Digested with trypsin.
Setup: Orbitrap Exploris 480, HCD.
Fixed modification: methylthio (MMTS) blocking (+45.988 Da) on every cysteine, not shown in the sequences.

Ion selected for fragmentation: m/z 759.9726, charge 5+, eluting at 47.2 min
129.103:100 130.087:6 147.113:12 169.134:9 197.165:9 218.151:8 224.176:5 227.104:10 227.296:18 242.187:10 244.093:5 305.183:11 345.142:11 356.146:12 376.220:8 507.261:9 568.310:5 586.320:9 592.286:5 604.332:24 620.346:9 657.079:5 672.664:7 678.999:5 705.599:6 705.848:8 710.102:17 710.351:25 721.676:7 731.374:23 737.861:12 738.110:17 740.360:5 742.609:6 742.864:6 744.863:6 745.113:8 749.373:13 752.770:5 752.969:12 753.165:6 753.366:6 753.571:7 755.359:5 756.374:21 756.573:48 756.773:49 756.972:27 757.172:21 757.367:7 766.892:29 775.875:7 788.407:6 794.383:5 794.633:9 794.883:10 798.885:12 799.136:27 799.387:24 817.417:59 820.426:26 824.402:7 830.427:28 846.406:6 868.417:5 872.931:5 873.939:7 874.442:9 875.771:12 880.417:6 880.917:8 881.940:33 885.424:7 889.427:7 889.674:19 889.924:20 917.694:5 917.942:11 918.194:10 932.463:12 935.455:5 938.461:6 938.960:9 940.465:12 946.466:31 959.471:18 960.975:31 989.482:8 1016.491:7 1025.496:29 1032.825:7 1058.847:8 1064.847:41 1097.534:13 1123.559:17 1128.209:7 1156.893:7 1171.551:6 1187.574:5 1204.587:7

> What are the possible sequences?
KLSSSTPEEPDHNKPVEGTETATRPATN(deam)AELMASAK (prob. 98%)

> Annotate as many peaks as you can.
129.103 y1-H2O
817.417 y16++
756.773 precursor-NH3^5 13C
756.573 precursor-NH3^5
1064.847 y30+++
881.940 y17++
946.466 y27+++
960.975 y19++
1025.496 y20++
766.892 y15++
830.427 b8
756.972 precursor-NH3^5 13C2
820.426 y8
604.332 b6
731.374 y14++
757.172 precursor-NH3^5 13C3
756.374 precursor-H2O^5
959.471 b9
1123.559 y22++
875.771 y25+++
147.113 y1
932.463 y18++
356.146 internal-PEE
305.183 y3
227.104 internal-PE
242.187 b2
586.320 b6-H2O
874.442 b16++ 13C
620.346 y6
507.261 y5
938.960 b17++ 13C
376.220 y4
989.482 y28+++
218.151 y2
873.939 b16++
775.875 b14++
721.676 b20+++
1204.587 y12
824.402 b15++
1016.491 b29+++
1171.551 b11
938.461 b17++
130.087 y1-NH3
872.931 y17-H2O++
755.359 b21+++
592.286 internal-PDHNK
1187.574 y12-NH3
935.455 y9
224.176 b2-H2O

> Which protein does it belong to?
Nodulin-related protein 2 (At1g13930, Q9XI93), residues 10 to 45 (other genes whose proteins hold it: 1).

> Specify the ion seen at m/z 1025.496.
m/z 1025.496 is y20++: the last 20 residues (EGTETATRPATNAELMASAK), charge 2+.